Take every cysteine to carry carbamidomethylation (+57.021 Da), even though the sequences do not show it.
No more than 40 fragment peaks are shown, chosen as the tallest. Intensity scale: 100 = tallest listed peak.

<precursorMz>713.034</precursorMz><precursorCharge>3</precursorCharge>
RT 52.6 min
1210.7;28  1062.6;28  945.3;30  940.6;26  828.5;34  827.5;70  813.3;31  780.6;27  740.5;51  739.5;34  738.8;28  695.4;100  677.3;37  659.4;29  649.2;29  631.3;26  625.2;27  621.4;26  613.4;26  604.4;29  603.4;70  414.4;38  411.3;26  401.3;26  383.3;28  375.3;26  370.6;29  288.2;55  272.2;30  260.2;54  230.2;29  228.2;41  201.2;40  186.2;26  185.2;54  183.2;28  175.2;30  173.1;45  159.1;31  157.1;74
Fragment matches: y(1)-H2O or a(2) = 157.1, y(1) = 175.2, b(2) = 185.2, b(4) 2+ = 201.2, b(3) = 272.2, y(2) = 288.2, b(4)-H2O = 383.3, b(4) = 401.3, y(7) 2+ = 414.4, y(5) = 603.4, y(5) 13C = 604.4, y(13) 2+ = 738.8, y(6) = 740.5, y(7) = 827.5, y(7) 13C = 828.5, y(8) = 940.6, y(11) = 1210.7
Top candidate: ALSEIM[Oxidation]HEAQALSHSVELR - 0.99
Modifications: oxidation on M6
Formula: C90H149N27O31S
Theoretical neutral mass: 2136.0634 Da
Matched intensity: 47%
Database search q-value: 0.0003
Source protein: Aldehyde dehydrogenase domain-containing protein (Tb08.6H23.40, Q57U66)
Taxon: Trypanosoma brucei
Precursor neutral mass: 2136.080 Da

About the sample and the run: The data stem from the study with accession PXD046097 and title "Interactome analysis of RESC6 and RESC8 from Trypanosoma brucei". Species sampled: Trypanosoma brucei. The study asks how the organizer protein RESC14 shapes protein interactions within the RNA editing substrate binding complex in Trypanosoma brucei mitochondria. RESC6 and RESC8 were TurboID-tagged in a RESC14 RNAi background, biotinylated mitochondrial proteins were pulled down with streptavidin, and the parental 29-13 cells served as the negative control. Conditions of this sample: strain: procyclic form 29-13; material: mitochondrial extract; extract: streptavidin pulldown of biotinylated proteins; genotype: RESC8-TurboID, RESC14 RNAi. Enzyme: trypsin. MS instrument: Orbitrap Fusion Lumos | fragmentation: HCD. Low-resolution MS/MS; allow 0.5 m/z on fragment masses.